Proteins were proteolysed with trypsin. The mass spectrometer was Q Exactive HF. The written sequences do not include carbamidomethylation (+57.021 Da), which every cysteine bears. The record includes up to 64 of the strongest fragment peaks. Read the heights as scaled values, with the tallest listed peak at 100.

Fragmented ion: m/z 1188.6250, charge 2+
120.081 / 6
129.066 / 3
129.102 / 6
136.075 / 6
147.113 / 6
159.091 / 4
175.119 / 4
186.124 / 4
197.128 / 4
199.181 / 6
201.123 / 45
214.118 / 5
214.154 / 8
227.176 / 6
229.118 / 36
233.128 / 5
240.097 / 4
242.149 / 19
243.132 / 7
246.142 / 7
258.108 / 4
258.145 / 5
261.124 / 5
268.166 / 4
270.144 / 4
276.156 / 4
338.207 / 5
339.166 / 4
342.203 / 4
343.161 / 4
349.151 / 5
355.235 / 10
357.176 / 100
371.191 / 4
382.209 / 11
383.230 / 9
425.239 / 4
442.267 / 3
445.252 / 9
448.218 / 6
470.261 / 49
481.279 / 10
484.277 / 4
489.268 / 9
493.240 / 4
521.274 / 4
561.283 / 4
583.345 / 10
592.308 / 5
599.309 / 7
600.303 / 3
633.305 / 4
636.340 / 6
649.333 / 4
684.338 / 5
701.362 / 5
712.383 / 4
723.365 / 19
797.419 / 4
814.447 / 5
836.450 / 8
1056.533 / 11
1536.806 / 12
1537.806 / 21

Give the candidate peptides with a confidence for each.
DIQLLEQPGLNVGYISFNVEK (99%)

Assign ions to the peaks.
357.176: b3; 470.261: b4; 201.123: a2; 229.118: b2; 1537.806: y14 13C; 723.365: y6; 242.149: int(IQ); 1536.806: y14; 1056.533: y9; 382.209: int(PGLN); 481.279: int(PGLNV); 355.235: int(IQL); 583.345: b5; 489.268: y4; 214.154: int(IQ-CO); 836.450: y7; 243.132: int(LE); 636.340: y5; 448.218: int(SFNV); 227.176: int(LL); 199.181: int(LL-CO); 120.081: immonium F; 129.102: y1-H2O; 136.075: immonium Y; 147.113: y1; 214.118: int(NV); 349.151: int(SFN); 258.145: y2-H2O; 371.191: int(LEQ); 276.156: y2; 258.108: int(EQ); 343.161: int(NVE); 712.383: b6; 186.124: int(NV-CO); 339.166: b3-H2O; 484.277: int(QLLE); 268.166: int(PGL); 240.097: int(EQ-H2O); 442.267: a4